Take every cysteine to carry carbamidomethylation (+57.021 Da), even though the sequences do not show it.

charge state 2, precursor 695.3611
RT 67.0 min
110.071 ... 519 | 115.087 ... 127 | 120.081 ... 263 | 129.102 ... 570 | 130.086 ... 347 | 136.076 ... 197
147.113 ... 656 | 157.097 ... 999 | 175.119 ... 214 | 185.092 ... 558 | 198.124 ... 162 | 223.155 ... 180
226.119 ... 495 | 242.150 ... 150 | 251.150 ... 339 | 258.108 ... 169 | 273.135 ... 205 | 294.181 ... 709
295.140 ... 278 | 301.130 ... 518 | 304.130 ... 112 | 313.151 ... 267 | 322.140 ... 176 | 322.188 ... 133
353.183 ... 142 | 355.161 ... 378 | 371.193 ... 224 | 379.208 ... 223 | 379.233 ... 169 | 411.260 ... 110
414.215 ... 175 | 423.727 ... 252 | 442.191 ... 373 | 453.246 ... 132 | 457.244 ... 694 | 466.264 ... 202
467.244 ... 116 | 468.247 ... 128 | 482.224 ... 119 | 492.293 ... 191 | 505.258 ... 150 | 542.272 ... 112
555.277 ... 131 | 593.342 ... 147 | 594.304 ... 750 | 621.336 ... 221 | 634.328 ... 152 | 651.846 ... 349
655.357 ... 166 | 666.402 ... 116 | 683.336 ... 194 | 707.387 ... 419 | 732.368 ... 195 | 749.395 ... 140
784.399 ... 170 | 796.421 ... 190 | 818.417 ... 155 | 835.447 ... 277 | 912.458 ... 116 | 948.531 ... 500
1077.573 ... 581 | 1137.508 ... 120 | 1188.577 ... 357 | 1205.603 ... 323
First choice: SPQELQLHYFK
Confidence: 99%
PTMs: none | Molecular formula: C65H96N16O18 | Theoretical neutral mass: 1388.7089 Da | Matched intensity: 77% | Cleavages seen: 10 of 10 | Observed mass: 1388.708 Da | Residues the ladder does not order: none
Peak assignments: 147.113: y1, 294.181: y2, 457.244: y3, 594.304: y4, 707.387: y5, 835.447: y6, 948.531: y7, 1077.573: y8, 651.846: y10(2+), 185.092: b2, 313.151: b3, 442.191: b4, 555.277: b5, 683.336: b6, 796.421: b7, 467.244: b8(2+), 129.102: y1-H2O, 130.086: y1-NH3, 818.417: y6-NH3, 295.140: b3-H2O, 157.097: a2, 198.124: internal-PQ-CO, 223.155: internal-LH-CO, 226.119: internal-PQ, 242.150: internal-LQ, 251.150: internal-LH, 258.108: internal-QE, 273.135: internal-HY-CO, 301.130: internal-HY, 353.183: internal-QEL-H2O, 355.161: internal-PQE, 371.193: internal-QEL, 379.208: internal-QLH, 414.215: internal-LHY, 468.247: internal-PQEL, 492.293: internal-LQLH, 542.272: internal-QLHY, 110.071: imm H, 120.081: imm F, 136.076: imm Y

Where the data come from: The specimen is from Homo sapiens. Conditions of this sample: clinical group: histologically normal; time: fetal; material: placenta; extract: basic reversed-phase peptide fractionation; method: basic reversed-phase fractionation, LTQ Orbitrap Elite; fraction: 10. Fragmentation used: HCD.